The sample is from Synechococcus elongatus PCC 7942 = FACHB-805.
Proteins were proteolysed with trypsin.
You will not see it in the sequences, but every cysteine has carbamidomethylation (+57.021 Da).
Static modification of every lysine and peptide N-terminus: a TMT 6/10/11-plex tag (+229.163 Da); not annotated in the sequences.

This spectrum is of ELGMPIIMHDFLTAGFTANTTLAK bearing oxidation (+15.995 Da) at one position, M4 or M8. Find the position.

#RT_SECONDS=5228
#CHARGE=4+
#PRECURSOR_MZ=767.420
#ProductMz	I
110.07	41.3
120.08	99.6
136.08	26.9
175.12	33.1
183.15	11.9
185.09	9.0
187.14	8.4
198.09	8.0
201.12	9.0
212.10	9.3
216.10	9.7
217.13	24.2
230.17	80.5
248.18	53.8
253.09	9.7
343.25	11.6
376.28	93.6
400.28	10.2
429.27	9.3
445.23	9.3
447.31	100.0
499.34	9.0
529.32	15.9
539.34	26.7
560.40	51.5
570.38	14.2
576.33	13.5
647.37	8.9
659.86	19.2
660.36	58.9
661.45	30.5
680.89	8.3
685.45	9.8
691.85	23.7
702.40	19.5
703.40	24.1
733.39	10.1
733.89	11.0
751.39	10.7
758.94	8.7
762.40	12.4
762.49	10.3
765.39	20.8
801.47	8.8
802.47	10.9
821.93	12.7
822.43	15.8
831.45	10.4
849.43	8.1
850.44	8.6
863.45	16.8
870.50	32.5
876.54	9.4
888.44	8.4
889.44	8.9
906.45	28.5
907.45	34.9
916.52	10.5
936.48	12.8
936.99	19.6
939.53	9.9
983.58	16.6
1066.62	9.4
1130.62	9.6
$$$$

Fits M8, not M4: b4 at 660.36, b6 at 870.50 and b7 at 983.58. M8 is the site: ELGMPIIM(ox)HDFLTAGFTANTTLAK.

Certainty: 98%
Explained peaks:
- 110.07: imm(H)
- 120.08: imm(F)
- 198.09: internal NT-H2O
- 216.10: internal NT
- 230.17: whole tag
- 253.09: internal HD
- 376.28: y1
- 447.31: y2
- 529.32: b3
- 560.40: y3
- 660.36: b4
- 661.45: y4
- 691.85: b10^2+
- 762.49: y5
- 765.39: b11^2+
- 821.93: b12^2+
- 822.43: b12^2+ isotope
- 863.45: b13-H2O^2+
- 870.50: b6
- 876.54: y6
- 936.48: b15^2+
- 936.99: b15^2+ isotope
- 983.58: b7
- 1066.62: b8-CH4SO
- 1130.62: b8